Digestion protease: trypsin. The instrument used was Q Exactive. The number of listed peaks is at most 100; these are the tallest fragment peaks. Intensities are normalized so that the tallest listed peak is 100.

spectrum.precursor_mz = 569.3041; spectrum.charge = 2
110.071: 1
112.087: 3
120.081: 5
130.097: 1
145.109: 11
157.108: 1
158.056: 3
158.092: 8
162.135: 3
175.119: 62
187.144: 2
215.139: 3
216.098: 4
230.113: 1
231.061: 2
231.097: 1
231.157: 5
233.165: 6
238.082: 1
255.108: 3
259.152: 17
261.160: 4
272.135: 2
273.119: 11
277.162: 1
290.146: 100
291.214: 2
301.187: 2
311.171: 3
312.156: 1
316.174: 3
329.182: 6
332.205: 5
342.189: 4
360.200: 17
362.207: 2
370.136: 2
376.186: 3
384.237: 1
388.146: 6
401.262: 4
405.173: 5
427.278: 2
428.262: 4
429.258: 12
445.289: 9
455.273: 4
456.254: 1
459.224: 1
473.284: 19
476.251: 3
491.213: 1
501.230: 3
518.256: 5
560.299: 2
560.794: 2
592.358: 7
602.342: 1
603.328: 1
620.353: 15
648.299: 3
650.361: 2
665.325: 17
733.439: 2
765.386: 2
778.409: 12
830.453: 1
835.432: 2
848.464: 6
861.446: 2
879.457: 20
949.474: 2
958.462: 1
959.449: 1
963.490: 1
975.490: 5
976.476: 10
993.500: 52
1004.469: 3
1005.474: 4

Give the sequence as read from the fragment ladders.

Taking the precursor at m/z 569.3041 with its charge of 2+, we get a neutral mass of 1136.594 Da.

y series | from C-terminus | start H2O + H+ (19.018):
y1 175.119: +156.101 = R
y2 290.146: +115.027 = D
y3 405.173: +115.027 = D
y4 518.256: +113.083 = L/I
y5 665.325: +147.069 = F
y6 778.409: +113.084 = L/I
y7 879.457: +101.048 = T
From the final y ion to the whole peptide (MH+): 258.14 = N with the terminal +144.10

The b-ion series, read from the N-terminus, with a start of 1.007 (one proton):
b1 259.152: +258.145 = N with the terminal +144.10
b2 360.200: +101.048 = T
b3 473.284: +113.084 = L/I
b4 620.353: +147.069 = F
b5 733.439: +113.086 = L/I
b6 848.464: +115.025 = D
b7 963.490: +115.026 = D
How far from the last b ion to MH+ minus water? 156.10 = R

The match is the peptide [iTRAQ4plex]-NTLFIDDR. Its calculated mass is 1136.595 Da. These steps cannot tell L from I.

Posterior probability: 99%
Peak identities: 290.146 is y2; 175.119 is y1; 879.457 is y7; 473.284 is b3; 259.152 is b1; 665.325 is y5; 360.200 is b2; 620.353 is b4; 778.409 is y6; 145.109 is cleaved tag; 273.119 is y2-17; 445.289 is a3; 158.092 is y1-17; 592.358 is a4; 388.146 is y3-17; 233.165 is LF-28 internal; 848.464 is b6; 405.173 is y3; 518.256 is y4; 120.081 is imm. F; 231.157 is a1; 332.205 is a2; 455.273 is b3-18; 261.160 is LF internal; 342.189 is b2-18; 501.230 is y4-17; 648.299 is y5-17; 112.087 is imm. R-17; 376.186 is FID internal; 215.139 is TL internal; 362.207 is TLF internal; 560.794 is parent-17^2; 861.446 is y7-18; 560.299 is parent-18^2; 733.439 is b5; 231.061 is DD internal; 187.144 is TL-28 internal; 272.135 is y2-18; 456.254 is b3-17; 157.108 is y1-18; 491.213 is FIDD internal; 963.490 is b7; 603.328 is b4-17; 602.342 is b4-18; 830.453 is b6-18